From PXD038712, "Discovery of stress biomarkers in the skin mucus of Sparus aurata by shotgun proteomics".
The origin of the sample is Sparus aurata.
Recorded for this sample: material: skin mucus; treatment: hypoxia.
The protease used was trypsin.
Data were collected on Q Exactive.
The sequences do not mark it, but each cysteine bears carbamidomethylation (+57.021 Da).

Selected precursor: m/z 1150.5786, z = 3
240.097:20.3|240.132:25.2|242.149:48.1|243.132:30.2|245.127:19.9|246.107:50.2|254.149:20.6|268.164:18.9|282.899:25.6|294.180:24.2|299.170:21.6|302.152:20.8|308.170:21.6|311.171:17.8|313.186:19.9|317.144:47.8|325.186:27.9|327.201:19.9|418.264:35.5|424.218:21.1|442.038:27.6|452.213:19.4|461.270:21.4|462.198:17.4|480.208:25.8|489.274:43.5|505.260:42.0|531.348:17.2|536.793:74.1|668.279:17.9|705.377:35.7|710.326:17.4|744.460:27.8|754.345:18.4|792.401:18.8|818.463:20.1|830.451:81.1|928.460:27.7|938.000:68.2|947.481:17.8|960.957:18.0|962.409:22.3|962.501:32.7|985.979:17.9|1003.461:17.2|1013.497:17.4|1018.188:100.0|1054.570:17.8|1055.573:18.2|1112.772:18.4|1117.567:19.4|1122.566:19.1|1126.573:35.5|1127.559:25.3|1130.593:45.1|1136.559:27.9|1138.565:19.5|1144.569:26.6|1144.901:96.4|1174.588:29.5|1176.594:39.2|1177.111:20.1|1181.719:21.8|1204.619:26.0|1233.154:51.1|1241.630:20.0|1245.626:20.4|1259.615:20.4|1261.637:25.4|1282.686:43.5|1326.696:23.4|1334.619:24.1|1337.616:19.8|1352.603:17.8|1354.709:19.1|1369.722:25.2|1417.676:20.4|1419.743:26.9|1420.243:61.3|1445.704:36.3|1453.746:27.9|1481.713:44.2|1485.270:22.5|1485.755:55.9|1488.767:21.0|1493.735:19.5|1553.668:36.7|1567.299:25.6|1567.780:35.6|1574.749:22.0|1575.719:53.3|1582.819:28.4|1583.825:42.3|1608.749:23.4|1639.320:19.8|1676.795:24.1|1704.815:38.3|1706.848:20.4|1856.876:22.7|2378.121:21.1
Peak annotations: {"parent-NH3(3+)": 1144.90, "y9(2+)": 536.79, "y16(2+)": 938.00, "b14": 1575.72, "y20(2+)": 1130.59, "y11-H2O": 1282.69, "y4": 489.27, "y13-NH3": 1453.75, "b8": 928.46, "parent-H2O(3+)": 1144.57, "y22(2+)": 1261.64, "internal-QAV": 299.17, "b21": 2378.12, "y2-NH3": 245.13, "internal-IQA": 313.19, "b7-H2O": 754.35, "y9-NH3": 1055.57, "y9-H2O": 1054.57}
Putative IDs:
* APNDFNLRDFNVGDYIQAVLDRNLAENISR	uncertain, 60%